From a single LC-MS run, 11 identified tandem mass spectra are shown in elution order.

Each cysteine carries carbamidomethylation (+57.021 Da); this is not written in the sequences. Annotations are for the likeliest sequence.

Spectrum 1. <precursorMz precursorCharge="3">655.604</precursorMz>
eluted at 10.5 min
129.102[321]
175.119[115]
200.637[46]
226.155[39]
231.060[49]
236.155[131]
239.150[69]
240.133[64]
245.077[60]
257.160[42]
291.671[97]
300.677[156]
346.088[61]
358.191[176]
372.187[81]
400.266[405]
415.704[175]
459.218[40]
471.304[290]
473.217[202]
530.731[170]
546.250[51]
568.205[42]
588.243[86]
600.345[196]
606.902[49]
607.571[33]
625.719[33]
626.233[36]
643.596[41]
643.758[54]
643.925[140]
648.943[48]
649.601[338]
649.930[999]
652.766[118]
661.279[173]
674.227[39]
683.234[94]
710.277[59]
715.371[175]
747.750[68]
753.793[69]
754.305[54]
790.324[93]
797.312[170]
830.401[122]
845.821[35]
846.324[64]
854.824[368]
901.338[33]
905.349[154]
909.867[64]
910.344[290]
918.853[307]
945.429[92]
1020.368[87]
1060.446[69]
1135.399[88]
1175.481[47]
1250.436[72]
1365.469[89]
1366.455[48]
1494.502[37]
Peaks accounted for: 175.119 y1 +R | 400.266 y3 +PK | 200.637 y3^2 | 471.304 y4 +A | 236.155 y4^2 | 600.345 y5 +E | 300.677 y5^2 | 715.371 y6 +D | 358.191 y6^2 | 830.401 y7 +D | 415.704 y7^2 | 945.429 y8 +D | 473.217 y8^2 | 1060.446 y9 +D | 530.731 y9^2 | 1175.481 y10 +D | 588.243 y10^2 | 652.766 y11^2 +E | 710.277 y12^2 +D | 753.793 y13^2 +S | 797.312 y14^2 +S | 854.824 y15^2 +D | 918.853 y16^2 +Q | 257.160 b2 +KQ | 372.187 b3 +D | 459.218 b4 +S | 546.250 b5 +S | 661.279 b6 +D | 790.324 b7 +E | 905.349 b8 +D | 1020.368 b9 +D | 1135.399 b10 +D | 568.205 b10^2 | 1250.436 b11 +D | 625.719 b11^2 | 1365.469 b12 +D | 683.234 b12^2 | 1494.502 b13 +E | 747.750 b13^2 | 291.671 y5-H2O^2 | 643.758 y11-H2O^2 | 845.821 y15-H2O^2 | 910.344 y16-NH3^2 | 239.150 b2-H2O | 240.133 b2-NH3 | 674.227 b12-H2O^2 | 649.601 precursor-H2O^3 | 649.930 precursor-NH3^3 | 226.155 internal PK | 231.060 internal DD | 245.077 internal DE | 346.088 internal DDD | 846.324 y15-H2O^2 isotope
Shortlist:
1) KQDSSDEDDDDDEAPKR - 99%
Chemical formula: C75H117N23O39

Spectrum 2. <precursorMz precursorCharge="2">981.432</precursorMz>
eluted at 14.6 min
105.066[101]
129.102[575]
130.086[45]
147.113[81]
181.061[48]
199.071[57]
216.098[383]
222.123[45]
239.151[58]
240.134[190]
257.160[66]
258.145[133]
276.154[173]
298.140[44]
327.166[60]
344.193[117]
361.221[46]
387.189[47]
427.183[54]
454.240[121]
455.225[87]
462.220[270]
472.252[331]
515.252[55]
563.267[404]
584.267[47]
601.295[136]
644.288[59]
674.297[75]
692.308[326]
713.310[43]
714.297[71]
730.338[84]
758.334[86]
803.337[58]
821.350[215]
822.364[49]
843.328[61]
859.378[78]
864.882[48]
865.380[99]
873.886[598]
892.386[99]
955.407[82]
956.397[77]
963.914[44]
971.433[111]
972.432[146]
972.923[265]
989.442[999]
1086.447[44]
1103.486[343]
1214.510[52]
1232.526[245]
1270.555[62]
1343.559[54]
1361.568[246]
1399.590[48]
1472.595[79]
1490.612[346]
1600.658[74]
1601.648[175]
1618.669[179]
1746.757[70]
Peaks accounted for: 147.113 y1 +K | 276.154 y2 +E | 462.220 y4 +GE | 563.267 y5 +T | 692.308 y6 +E | 821.350 y7 +E | 892.386 y8 +A | 989.442 y9 +P | 1103.486 y10 +N | 1232.526 y11 +E | 1361.568 y12 +E | 1490.612 y13 +E | 1618.669 y14 +Q | 1746.757 y15 +K | 873.886 y15^2 | 216.098 b2 +SQ | 344.193 b3 +K | 472.252 b4 +Q | 601.295 b5 +E | 730.338 b6 +E | 859.378 b7 +E | 1270.555 b11 | 1399.590 b12 +E | 129.102 y1-H2O | 130.086 y1-NH3 | 258.145 y2-H2O | 387.189 y3-H2O | 674.297 y6-H2O | 803.337 y7-H2O | 971.433 y9-H2O | 1086.447 y10-NH3 | 1214.510 y11-H2O | 1343.559 y12-H2O | 1472.595 y13-H2O | 1600.658 y14-H2O | 1601.648 y14-NH3 | 864.882 y15-H2O^2 | 865.380 y15-NH3^2 | 199.071 b2-NH3 | 327.166 b3-NH3 | 454.240 b4-H2O | 455.225 b4-NH3 | 584.267 b5-NH3 | 713.310 b6-NH3 | 955.407 b8-H2O | 956.397 b8-NH3 | 972.432 precursor-H2O^2 | 972.923 precursor-NH3^2 | 257.160 internal QK | 298.140 internal PAE | 427.183 internal PAEE
Shortlist:
1) SQKQEEENPAEETGEEK - 99%
Chemical formula: C78H124N22O37

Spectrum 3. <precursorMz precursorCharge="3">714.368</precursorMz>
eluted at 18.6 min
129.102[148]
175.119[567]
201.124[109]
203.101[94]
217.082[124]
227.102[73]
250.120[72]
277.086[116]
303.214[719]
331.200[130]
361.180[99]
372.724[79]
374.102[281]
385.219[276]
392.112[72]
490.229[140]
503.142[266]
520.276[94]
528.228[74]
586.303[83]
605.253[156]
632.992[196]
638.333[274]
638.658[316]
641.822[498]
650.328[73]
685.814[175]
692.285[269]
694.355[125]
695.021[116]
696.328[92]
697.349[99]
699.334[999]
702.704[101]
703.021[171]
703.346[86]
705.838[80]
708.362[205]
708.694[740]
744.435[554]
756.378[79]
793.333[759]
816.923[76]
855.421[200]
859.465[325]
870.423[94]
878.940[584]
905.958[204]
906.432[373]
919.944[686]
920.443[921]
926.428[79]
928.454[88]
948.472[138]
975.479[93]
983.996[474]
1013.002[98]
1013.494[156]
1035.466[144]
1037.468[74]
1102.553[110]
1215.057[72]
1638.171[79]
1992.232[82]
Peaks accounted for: 175.119 y1 +R | 303.214 y2 +K | 744.435 y6 | 372.724 y6^2 | 859.465 y7 +D | 1102.553 y9 +QD | 878.940 y14^2 | 638.333 y15^3 +R | 385.219 b3 +VER | 520.276 b8^2 | 641.822 b10^2 +QD | 699.334 b11^2 +D | 855.421 b14^2 +IAQ | 919.944 b15^2 +E | 983.996 b16^2 +K | 870.423 y14-NH3^2 | 948.472 y15-NH3^2 | 1013.002 y16-NH3^2 | 975.479 b16-NH3^2 | 201.124 a2 | 708.362 precursor-H2O^3 | 708.694 precursor-NH3^3 | 920.443 b15^2 isotope
Shortlist:
1) VERPCLQRQDDIAQEKR - 90%
Chemical formula: C87H149N31O30S

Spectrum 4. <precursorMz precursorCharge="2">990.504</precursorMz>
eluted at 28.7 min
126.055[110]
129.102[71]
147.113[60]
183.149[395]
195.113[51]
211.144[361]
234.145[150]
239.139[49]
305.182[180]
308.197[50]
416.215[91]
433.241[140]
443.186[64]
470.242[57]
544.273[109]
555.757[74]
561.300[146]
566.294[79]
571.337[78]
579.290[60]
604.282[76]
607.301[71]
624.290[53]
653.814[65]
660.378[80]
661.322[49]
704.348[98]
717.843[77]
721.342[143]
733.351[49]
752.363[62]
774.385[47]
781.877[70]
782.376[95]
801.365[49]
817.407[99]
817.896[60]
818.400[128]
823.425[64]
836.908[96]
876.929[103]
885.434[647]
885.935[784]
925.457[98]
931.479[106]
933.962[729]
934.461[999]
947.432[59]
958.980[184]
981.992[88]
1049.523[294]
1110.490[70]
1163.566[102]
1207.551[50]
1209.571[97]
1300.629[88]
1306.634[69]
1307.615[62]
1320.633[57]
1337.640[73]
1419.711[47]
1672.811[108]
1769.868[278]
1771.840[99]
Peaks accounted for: 147.113 y1 +K | 234.145 y2 +S | 305.182 y3 +A | 433.241 y4 +Q | 561.300 y5 +Q | 823.425 y7 +YV | 1049.523 y9 +PE | 1163.566 y10 +N | 1300.629 y11 +H | 1672.811 y14 +PFQ | 836.908 y14^2 | 1769.868 y15 +P | 885.434 y15^2 | 933.962 y16^2 +P | 211.144 b2 +IP | 308.197 b3 +P | 931.479 b8 | 579.290 b10^2 +PE | 1320.633 b11 +Y | 1419.711 b12 +V | 774.385 b13^2 +Q | 129.102 y1-H2O | 416.215 y4-NH3 | 544.273 y5-NH3 | 934.461 y8-H2O | 876.929 y15-NH3^2 | 183.149 a2 | 981.992 precursor-NH3^2 | 195.113 internal PP | 470.242 internal PPFQ | 607.301 internal PPFQH | 624.290 internal PFQHN | 704.348 internal PPPFQH | 721.342 internal PPFQHN | 885.935 y15^2 isotope
Shortlist:
1) IPPPFQHNPEYVQQASK - 99%
Chemical formula: C91H134N24O26

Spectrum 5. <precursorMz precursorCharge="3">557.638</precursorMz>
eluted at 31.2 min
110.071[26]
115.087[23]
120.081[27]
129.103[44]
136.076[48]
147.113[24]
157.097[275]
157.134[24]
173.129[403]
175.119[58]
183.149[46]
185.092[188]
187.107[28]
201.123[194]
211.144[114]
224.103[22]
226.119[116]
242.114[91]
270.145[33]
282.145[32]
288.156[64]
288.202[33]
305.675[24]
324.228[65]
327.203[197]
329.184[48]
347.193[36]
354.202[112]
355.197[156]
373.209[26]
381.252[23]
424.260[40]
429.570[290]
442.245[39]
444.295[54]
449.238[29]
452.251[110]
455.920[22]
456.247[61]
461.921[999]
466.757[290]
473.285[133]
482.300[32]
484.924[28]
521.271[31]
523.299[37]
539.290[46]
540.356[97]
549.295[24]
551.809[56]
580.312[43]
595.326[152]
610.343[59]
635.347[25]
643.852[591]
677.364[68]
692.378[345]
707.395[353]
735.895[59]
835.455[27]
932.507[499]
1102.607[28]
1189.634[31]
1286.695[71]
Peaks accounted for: 175.119 y1 +R | 288.202 y2 +L | 473.285 y5 +GGA | 610.343 y6 +H | 305.675 y6^2 | 707.395 y7 +P | 354.202 y7^2 | 835.455 y8 +Q | 932.507 y9 +P | 466.757 y9^2 | 523.299 y10^2 +L | 1102.607 y11 +G | 551.809 y11^2 | 1189.634 y12 +S | 595.326 y12^2 | 1286.695 y13 +P | 643.852 y13^2 | 692.378 y14^2 +P | 461.921 y14^3 | 735.895 y15^2 +S | 201.123 b2 +SI | 288.156 b3 +S | 270.145 b3-H2O | 173.129 a2 | 157.097 internal SP-CO | 183.149 internal LP-CO | 185.092 internal SP | 211.144 internal LP | 224.103 internal PSG-H2O | 226.119 internal PQ | 242.114 internal PSG | 282.145 internal SPP | 355.197 internal PSGL | 452.251 internal PPSGL | 580.312 internal PSGLPQ | 110.071 H immonium
Shortlist:
1) SISPPSGLPQPHGGALR - 99%
Chemical formula: C73H119N23O22

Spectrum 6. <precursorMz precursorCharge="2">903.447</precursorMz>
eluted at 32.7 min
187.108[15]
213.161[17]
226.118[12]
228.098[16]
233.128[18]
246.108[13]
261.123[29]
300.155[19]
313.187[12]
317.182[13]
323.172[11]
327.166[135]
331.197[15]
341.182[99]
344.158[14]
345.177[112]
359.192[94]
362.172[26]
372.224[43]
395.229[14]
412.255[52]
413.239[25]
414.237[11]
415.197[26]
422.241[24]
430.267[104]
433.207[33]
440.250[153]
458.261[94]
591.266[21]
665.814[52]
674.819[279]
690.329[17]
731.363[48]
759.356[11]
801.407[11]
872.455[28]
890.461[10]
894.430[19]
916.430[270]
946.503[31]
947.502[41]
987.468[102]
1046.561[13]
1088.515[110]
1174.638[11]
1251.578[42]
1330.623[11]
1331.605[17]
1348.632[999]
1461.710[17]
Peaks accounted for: 591.266 y5 | 690.329 y6 +V | 916.430 y8 +PE | 987.468 y9 +A | 1088.515 y10 +T | 1251.578 y11 +Y | 1348.632 y12 +P | 674.819 y12^2 | 1461.710 y13 +I | 731.363 y13^2 | 187.108 b2 +VS | 345.177 b4 +GT | 458.261 b5 +I | 890.461 b9 | 1330.623 y12-H2O | 1331.605 y12-NH3 | 665.814 y12-H2O^2 | 226.118 b3-H2O | 327.166 b4-H2O | 440.250 b5-H2O | 801.407 b8-H2O | 872.455 b9-H2O | 317.182 a4 | 430.267 a5 | 228.098 internal SGT-H2O | 233.128 internal PY-CO | 246.108 internal SGT | 261.123 internal PY | 344.158 internal PYT-H2O | 359.192 internal SGTI | 362.172 internal PYT | 433.207 internal PYTA
Shortlist:
1) VSGTIPYTAPEVCQAGR - 99%
Chemical formula: C77H124N22O26S

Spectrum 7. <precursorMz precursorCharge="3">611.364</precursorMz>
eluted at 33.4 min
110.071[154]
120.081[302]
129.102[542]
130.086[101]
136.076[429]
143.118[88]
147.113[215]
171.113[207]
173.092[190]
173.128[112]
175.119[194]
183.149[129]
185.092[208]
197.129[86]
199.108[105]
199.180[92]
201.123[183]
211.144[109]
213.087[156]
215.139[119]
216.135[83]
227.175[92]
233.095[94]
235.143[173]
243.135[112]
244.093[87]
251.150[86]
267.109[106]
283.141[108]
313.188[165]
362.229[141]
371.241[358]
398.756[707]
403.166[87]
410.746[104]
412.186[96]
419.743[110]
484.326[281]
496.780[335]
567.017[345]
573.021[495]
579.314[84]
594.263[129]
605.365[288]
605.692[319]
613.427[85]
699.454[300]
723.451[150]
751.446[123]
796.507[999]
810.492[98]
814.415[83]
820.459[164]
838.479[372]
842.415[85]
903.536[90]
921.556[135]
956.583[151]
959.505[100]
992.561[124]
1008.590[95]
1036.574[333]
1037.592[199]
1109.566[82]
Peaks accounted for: 175.119 y1 +R | 371.241 y3 +PV | 484.326 y4 +I | 699.454 y6 +SK | 796.507 y7 +P | 398.756 y7^2 | 573.021 y16^3 | 213.087 b2 +DP | 751.446 b7 | 838.479 b8 +S | 419.743 b8^2 | 1036.574 b10 +PT | 185.092 a2 | 723.451 a7 | 1008.590 a10 | 605.365 precursor-H2O^3 | 605.692 precursor-NH3^3 | 171.113 internal PT-CO | 183.149 internal PL-CO | 197.129 internal PV | 199.108 internal PT | 199.180 internal LL-CO | 211.144 internal PL | 216.135 internal SK | 227.175 internal LL | 313.188 internal PSK
Shortlist:
1) DPLLRGVSPTPSKIPVR - 99%
Chemical formula: C82H142N24O23

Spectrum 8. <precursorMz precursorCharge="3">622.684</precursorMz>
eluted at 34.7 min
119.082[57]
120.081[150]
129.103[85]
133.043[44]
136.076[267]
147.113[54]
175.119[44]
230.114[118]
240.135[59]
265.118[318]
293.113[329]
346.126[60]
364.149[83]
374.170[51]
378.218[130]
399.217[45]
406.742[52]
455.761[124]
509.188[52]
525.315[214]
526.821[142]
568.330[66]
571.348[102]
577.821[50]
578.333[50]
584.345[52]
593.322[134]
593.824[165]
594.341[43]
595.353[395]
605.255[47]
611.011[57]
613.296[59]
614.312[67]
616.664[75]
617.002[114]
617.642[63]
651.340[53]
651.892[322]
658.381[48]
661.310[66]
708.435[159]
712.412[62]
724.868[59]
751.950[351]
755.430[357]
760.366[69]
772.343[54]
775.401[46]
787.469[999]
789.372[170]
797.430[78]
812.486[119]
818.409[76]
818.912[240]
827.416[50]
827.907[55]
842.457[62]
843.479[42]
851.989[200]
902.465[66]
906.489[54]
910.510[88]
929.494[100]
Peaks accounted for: 175.119 y1 +R | 712.412 y7 | 526.821 y10^2 +ALR | 595.353 y11^2 +H | 651.892 y12^2 +I | 708.435 y13^2 +L | 751.950 y14^2 +S | 787.469 y15^2 +A | 525.315 y15^3 | 851.989 y16^2 +E | 568.330 y16^3 | 293.113 b2 +YE | 364.149 b3 +A | 577.821 b10^2 | 843.479 y16-NH3^2 | 265.118 a2 | 136.076 Y immonium
Shortlist:
1) YEASLIHALRPAGAQLR - 99%
Chemical formula: C83H136N26O23

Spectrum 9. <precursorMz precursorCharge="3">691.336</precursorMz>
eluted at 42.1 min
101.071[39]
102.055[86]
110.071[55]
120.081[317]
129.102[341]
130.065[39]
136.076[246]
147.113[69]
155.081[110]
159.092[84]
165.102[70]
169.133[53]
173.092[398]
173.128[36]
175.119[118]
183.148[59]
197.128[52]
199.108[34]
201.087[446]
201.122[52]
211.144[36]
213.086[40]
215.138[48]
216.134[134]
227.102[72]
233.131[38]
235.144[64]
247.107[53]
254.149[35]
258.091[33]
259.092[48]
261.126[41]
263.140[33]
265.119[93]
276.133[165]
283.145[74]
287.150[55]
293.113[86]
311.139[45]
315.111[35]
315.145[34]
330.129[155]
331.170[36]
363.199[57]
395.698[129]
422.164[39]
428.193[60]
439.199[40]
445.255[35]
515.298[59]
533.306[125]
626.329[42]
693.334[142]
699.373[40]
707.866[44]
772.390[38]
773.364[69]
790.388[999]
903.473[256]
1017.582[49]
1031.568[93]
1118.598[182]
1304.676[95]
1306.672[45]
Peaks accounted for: 175.119 y1 +R | 363.199 y3 +TS | 533.306 y5 +GI | 693.334 y6 +C | 790.388 y7 +P | 395.698 y7^2 | 903.473 y8 +L | 1031.568 y9 +K | 1118.598 y10 +S | 1304.676 y11 +W | 201.087 b2 +AE | 330.129 b3 +E | 515.298 y5-H2O | 773.364 y7-NH3 | 707.866 y12-H2O^2 | 173.092 a2 | 183.148 internal LP-CO | 197.128 internal IT-H2O | 211.144 internal LP | 215.138 internal IT | 216.134 internal SK | 258.091 internal PC | 259.092 internal EE | 265.119 internal EY-CO | 276.133 internal FQ | 283.145 internal YF-CO | 287.150 internal QW-CO | 293.113 internal EY | 311.139 internal YF | 315.111 internal PCG | 315.145 internal QW | 439.199 internal YFQ | 101.071 Q immonium | 102.055 E immonium | 120.081 F immonium | 136.076 Y immonium | 159.092 W immonium
Shortlist:
1) AEEYFQWSKLPCGITSR - 99%
Chemical formula: C93H138N24O28S

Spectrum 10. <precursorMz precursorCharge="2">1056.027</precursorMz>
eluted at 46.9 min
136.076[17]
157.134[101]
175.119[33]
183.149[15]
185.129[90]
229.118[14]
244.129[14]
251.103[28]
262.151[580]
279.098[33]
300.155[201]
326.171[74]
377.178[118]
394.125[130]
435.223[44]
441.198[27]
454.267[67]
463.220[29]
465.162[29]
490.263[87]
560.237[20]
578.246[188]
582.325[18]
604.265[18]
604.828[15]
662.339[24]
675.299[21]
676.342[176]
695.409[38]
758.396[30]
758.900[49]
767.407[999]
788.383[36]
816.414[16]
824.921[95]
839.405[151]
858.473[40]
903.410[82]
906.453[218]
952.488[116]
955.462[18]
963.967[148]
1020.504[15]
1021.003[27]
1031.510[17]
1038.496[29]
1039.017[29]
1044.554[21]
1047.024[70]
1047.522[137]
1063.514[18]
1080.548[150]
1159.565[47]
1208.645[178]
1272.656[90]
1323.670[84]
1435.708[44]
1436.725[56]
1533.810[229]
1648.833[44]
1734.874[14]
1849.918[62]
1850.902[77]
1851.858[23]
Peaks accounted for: 175.119 y1 +R | 262.151 y2 +S | 377.178 y3 +D | 490.263 y4 +I | 676.342 y5 +W | 839.405 y6 +Y | 952.488 y7 +L | 1080.548 y8 +Q | 1208.645 y9 +K | 604.828 y9^2 | 1323.670 y10 +D | 662.339 y10^2 | 1533.810 y12 +PL | 767.407 y12^2 | 1648.833 y13 +D | 824.921 y13^2 | 906.453 y14^2 +Y | 963.967 y15^2 +D | 1020.504 y16^2 +I | 185.129 b2 +AI | 300.155 b3 +D | 463.220 b4 +Y | 578.246 b5 +D | 675.299 b6 +P | 788.383 b7 +L | 903.410 b8 +D | 1031.510 b9 +K | 1159.565 b10 +Q | 1272.656 b11 +L | 1435.708 b12 +Y | 1734.874 b14 +WI | 1849.918 b15 +D | 1063.514 y8-NH3 | 758.396 y12-H2O^2 | 758.900 y12-NH3^2 | 816.414 y13-NH3^2 | 955.462 y15-NH3^2 | 560.237 b5-H2O | 157.134 a2 | 435.223 a4 | 1047.024 precursor-H2O^2 | 1047.522 precursor-NH3^2 | 229.118 internal ID | 244.129 internal DK | 251.103 internal DY-CO | 279.098 internal DY | 326.171 internal DPL | 394.125 internal DYD | 441.198 internal DPLD | 454.267 internal PLDK | 582.325 internal PLDKQ | 695.409 internal PLDKQL | 136.076 Y immonium | 1021.003 y16^2 isotope
Shortlist:
1) AIDYDPLDKQLYWIDSR - 99%
Chemical formula: C97H143N23O30

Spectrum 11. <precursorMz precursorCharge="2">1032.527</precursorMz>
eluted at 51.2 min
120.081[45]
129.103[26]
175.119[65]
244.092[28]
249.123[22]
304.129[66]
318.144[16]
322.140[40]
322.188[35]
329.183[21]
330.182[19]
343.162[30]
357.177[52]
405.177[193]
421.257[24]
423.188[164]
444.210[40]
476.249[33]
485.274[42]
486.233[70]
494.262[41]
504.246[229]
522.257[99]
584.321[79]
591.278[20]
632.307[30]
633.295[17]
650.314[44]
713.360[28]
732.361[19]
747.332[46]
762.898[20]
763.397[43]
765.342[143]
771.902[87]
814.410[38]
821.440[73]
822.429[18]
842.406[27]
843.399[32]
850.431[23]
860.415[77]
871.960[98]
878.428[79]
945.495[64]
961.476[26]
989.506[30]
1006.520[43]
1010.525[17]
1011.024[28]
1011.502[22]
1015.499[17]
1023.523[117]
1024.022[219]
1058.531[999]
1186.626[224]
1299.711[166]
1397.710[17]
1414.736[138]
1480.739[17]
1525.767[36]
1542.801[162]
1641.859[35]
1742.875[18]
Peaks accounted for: 175.119 y1 +R | 322.188 y2 +F | 421.257 y3 +V | 584.321 y4 +Y | 713.360 y5 +E | 814.410 y6 +T | 961.476 y7 +F | 1058.531 y8 +P | 1186.626 y9 +K | 1299.711 y10 +L | 1414.736 y11 +D | 1542.801 y12 +Q | 771.902 y12^2 | 1641.859 y13 +V | 821.440 y13^2 | 871.960 y14^2 +T | 945.495 y15^2 +F | 322.140 b3 +SSF | 423.188 b4 +T | 522.257 b5 +V | 650.314 b6 +Q | 765.342 b7 +D | 878.428 b8 +L | 1006.520 b9 +K | 1480.739 b13 | 1742.875 b15 +YV | 1397.710 y11-NH3 | 1525.767 y12-NH3 | 762.898 y12-H2O^2 | 304.129 b3-H2O | 405.177 b4-H2O | 504.246 b5-H2O | 632.307 b6-H2O | 633.295 b6-NH3 | 747.332 b7-H2O | 860.415 b8-H2O | 732.361 b13-NH3^2 | 494.262 a5 | 850.431 a8 | 1023.523 precursor-H2O^2 | 1024.022 precursor-NH3^2 | 244.092 internal QD | 249.123 internal FT | 329.183 internal TVQ | 343.162 internal VQD | 357.177 internal QDL | 444.210 internal TVQD | 476.249 internal FTVQ | 485.274 internal QDLK | 120.081 F immonium
Shortlist:
1) SSFTVQDLKPFTEYVFR - 99%
Chemical formula: C97H142N22O28

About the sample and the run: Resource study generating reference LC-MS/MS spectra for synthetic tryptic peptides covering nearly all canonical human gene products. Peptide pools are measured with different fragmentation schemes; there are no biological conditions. Experimental condition: run type: standard. Fragmentation type: HCD. Sample: chemically synthesised peptides.